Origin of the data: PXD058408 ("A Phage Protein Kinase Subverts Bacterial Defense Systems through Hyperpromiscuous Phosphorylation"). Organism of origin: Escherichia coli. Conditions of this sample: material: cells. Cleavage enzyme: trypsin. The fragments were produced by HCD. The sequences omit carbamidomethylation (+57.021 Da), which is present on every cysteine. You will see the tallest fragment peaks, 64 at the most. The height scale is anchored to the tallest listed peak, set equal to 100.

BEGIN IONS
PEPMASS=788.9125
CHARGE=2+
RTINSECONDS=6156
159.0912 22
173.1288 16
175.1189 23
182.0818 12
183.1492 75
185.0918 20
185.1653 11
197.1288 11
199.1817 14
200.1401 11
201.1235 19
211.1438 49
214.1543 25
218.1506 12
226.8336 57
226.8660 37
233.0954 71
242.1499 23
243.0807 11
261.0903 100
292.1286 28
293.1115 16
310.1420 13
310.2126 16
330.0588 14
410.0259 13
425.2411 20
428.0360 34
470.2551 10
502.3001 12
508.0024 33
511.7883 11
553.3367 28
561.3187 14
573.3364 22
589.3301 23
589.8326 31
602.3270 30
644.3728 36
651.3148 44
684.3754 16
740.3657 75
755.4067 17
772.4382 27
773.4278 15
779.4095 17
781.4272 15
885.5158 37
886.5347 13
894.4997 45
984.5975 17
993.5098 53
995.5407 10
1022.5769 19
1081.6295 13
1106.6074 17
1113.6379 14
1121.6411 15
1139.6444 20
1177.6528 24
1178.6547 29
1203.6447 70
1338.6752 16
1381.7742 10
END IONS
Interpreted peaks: y1 182.08; a2 233.10; b2-H2O 243.08; b2 261.09; y2-H2O 292.13; y2-NH3 293.11; y2 310.14; internal PIV 310.21; internal PIVD 425.24; internal PIVDK 553.34; y10++ 602.33; y5 651.31; y6 779.41; y8 993.51; y9 1106.61; y10 1203.64
Plausible peptides:
* EMLPIVDKPMIQY [secure]
Modifications: none | Calculated monoisotopic mass: 1575.8041 Da | Precursor error: +4.0 ppm | Intensity explained: 33% | Bonds covered: 8 of 12 | Protein: UTP--glucose-1-phosphate uridylyltransferase (galF, P0AAB7) | Protein's organism: Escherichia coli | Measured neutral mass: 1575.810 Da